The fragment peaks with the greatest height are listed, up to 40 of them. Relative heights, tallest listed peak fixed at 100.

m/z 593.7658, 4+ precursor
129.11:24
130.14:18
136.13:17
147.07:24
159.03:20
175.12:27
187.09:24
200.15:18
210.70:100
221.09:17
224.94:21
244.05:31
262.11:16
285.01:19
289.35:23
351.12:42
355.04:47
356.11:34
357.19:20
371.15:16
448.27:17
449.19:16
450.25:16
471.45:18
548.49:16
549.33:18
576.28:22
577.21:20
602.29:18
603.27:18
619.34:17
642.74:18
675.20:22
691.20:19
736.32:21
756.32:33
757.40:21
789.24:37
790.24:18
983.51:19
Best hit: HSGS[Phospho]PENLGESTLNIHEDLDK [probable]; else HS[Phospho]GSPENLGESTLNIHEDLDK [unlikely]
Elemental formula: C95H151N28O41P
Calculated monoisotopic mass: 2371.0329 Da
Mass error: +0.5 ppm
Intensity explained: 40%
Bonds covered: 9 of 20
Source protein: Nuclear receptor coactivator 7 (Ncoa7, Q6DFV7)
Position in protein: 497-517
Organism: Mus musculus
Stretches of unproven order: H1-E6, G9-E10, S11-L13, N14-I15, E17-L19
Explained peaks, assuming the first:
y1-H2O 129.11
y1 147.07
y2 262.11
b6-H3PO4 2+ 289.35
b4-H3PO4 351.12
b5-H3PO4 448.27
y5-NH3 602.29
y5 619.34
y11 2+ 642.74
b6 675.20
b7-H3PO4 691.20
y13 2+ 736.32
y6 756.32
y6 iso1 757.40
b7 789.24
b7 iso1 790.24
y8 983.51

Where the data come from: Organism of origin: Mus musculus. The peptides were measured on Orbitrap Fusion Lumos. Fragment masses are of low resolution, good to about 0.5 m/z.